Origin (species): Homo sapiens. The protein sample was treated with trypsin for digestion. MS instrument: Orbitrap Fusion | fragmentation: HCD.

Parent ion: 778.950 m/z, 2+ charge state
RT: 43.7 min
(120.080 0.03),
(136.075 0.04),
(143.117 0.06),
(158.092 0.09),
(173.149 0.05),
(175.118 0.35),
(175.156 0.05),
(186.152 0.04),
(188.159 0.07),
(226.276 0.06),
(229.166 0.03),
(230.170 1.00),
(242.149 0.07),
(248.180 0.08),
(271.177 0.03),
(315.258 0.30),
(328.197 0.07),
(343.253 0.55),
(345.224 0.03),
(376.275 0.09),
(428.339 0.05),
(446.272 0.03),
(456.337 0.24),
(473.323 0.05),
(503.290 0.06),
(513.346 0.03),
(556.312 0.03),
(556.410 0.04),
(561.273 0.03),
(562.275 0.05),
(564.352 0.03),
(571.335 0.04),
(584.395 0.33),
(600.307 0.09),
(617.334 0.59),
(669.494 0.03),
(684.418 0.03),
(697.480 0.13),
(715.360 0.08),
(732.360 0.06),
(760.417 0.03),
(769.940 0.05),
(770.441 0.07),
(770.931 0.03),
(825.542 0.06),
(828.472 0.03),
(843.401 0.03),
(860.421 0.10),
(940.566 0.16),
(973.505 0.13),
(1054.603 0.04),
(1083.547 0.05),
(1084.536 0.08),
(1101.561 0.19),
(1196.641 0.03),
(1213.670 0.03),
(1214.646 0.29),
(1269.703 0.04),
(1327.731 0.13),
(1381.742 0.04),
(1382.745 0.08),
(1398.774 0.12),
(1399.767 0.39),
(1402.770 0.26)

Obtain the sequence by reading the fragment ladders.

Neutral precursor mass: 1555.885 Da, from m/z 778.950 at charge 2+.

y series, C-terminal end first, starting from the mass of water plus a proton (19.018):
y1 175.118: +156.100 = R
y3 345.224: +170.106 = possibly A + V, or G + L/I (order not shown)
y4 446.272: +101.048 = T
y5 503.290: +57.018 = G
y6 617.334: +114.044 = N
y7 732.360: +115.026 = D
y8 860.421: +128.061 = Q
y9 973.505: +113.084 = L/I
y10 1101.561: +128.056 = Q
y11 1214.646: +113.085 = L/I
Beyond the last y ion, up to the whole peptide (MH+): 342.25 = L/I with the terminal +229.16

b ladder, read from the N-terminal end, beginning with a proton (1.007):
b1 343.253: +342.246 = L/I with the terminal +229.16
b2 456.337: +113.084 = L/I
b3 584.395: +128.058 = Q
b4 697.480: +113.085 = L/I
b5 825.542: +128.062 = Q
b6 940.566: +115.024 = D
b7 1054.603: +114.037 = N
b? 1269.703: +215.100 = possibly N + T, or Q + S (order not shown)
Remainder from the last b ion to MH+ minus water: 269.18 = possibly L/I + R (order not shown)

Given the precursor mass, the b ion at 1269.703 and the y ion at 345.224 break bonds that are 57.03 apart: G
Given the precursor mass, the b ion at 1269.703 and the y ion at 175.118 break bonds that are 113.08 apart: L/I

We match the spectrum to [TMT6plex]-LIQIQDNGTGIR, calculated mass 1555.888 Da. Caveat: nothing in these steps tells L from I.

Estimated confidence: 99%
Ions assigned: 175.118 is y1, 345.224 is y3, 446.272 is y4, 503.290 is y5, 617.334 is y6, 732.360 is y7, 860.421 is y8, 973.505 is y9, 1101.561 is y10, 1214.646 is y11, 343.253 is b1, 456.337 is b2, 584.395 is b3, 697.480 is b4, 825.542 is b5, 940.566 is b6, 1054.603 is b7, 1269.703 is b10, 158.092 is y1-NH3, 271.177 is y2-NH3, 328.197 is y3-NH3, 600.307 is y6-NH3, 843.401 is y8-NH3, 1083.547 is y10-H2O, 1084.536 is y10-NH3, 1196.641 is y11-H2O, 315.258 is a1, 428.339 is a2, 769.940 is precursor-H2O²⁺, 770.441 is precursor-NH3²⁺, 242.149 is internal IQ, 230.170 is tag ion